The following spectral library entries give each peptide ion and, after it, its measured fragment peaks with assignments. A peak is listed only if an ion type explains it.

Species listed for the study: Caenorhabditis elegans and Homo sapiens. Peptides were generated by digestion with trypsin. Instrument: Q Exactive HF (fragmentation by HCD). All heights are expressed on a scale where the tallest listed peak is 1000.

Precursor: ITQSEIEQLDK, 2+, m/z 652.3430
101.072	614 <imm(Q)>
102.055	428 <imm(E)>
129.102	963 <y(1)-H2O>
130.087	602 <y(1)-NH3>
147.113	1000 <y(1)>
187.144	925 <a(2)>
197.129	373 <b(2)-H2O>
215.139	693 <b(2)>
262.139	326 <y(2)>
325.187	217 <b(3)-H2O>
375.224	221 <y(3)>
503.277	216 <y(4)>
536.270	460 <y(9)-H2O²⁺>
632.326	407 <y(5)>
745.417	310 <y(6)>
874.459	235 <y(7)>
961.486	788 <y(8)>
1072.510	287 <y(9)-NH3>
1089.544	244 <y(9)>
1190.584	171 <y(10)>
Conf.: 99%

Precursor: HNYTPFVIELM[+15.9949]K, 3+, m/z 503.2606
110.072	1000 <imm(H)>
120.081	627 <imm(F)>
129.102	161 <y(1)-H2O>
130.087	97 <y(1)-NH3>
136.076	102 <imm(Y)>
147.113	160 <y(1)>
252.109	84 <b(2)>
294.147	65 <y(2)>
407.232	54 <y(3)>
415.171	63 <b(3)>
498.209	121 <b(4)-H2O>
516.219	148 <b(4)>
536.275	52 <y(4)>
585.362	63 <y(5)-CH4SO>
649.361	48 <y(5)>
760.342	55 <b(6)>
Conf.: 99%

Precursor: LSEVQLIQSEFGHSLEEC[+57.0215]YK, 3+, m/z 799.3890
173.129	394 <a(2)>
183.113	760 <b(2)-H2O>
189.087	140 <internal-SE-CO>
199.072	274 <internal-SE-H2O>
199.180	197 <internal-LI-CO>
201.124	808 <b(2)>
211.108	179 <internal-EV-H2O>
214.155	279 <internal-QL-CO>
216.098	125 <internal-QS>
217.082	473 <internal-SE>
227.175	106 <internal-LI>
228.134	545 <internal-VQ>
229.117	187 <internal-EV>
242.150	501 <internal-QL>
310.177	289 <y(2)>
312.155	1000 <b(3)-H2O>
316.150	230 <internal-SEV>
330.166	511 <b(3)>
339.166	278 <internal-EVQ-H2O>
341.219	273 <internal-VQL>
355.235	268 <internal-QLI>
357.176	186 <internal-EVQ>
429.235	151 <b(4)>
444.210	123 <internal-SEVQ>
470.203	276 <y(3)>
533.237	106 <y(8)²⁺>
539.286	134 <b(5)-H2O>
557.297	161 <b(5)>
599.247	235 <y(4)>
635.281	104 <y(10)²⁺>
728.290	244 <y(5)>
743.318	217 <y(12)²⁺>
807.354	138 <y(13)²⁺>
807.851	150 <y(13)²⁺+i>
841.378	161 <y(6)>
863.892	308 <y(14)²⁺>
920.436	199 <y(15)²⁺>
928.409	513 <y(7)>
975.458	149 <y(16)-H2O²⁺>
975.954	248 <y(16)-NH3²⁺>
984.458	90 <y(16)²⁺>
1065.475	208 <y(8)>
1122.491	437 <y(9)>
1269.554	347 <y(10)>
1398.601	148 <y(11)>
1485.637	423 <y(12)>
1596.675	263 <y(13)-NH3>
1613.693	189 <y(13)>
1726.786	151 <y(14)>
Conf.: 99%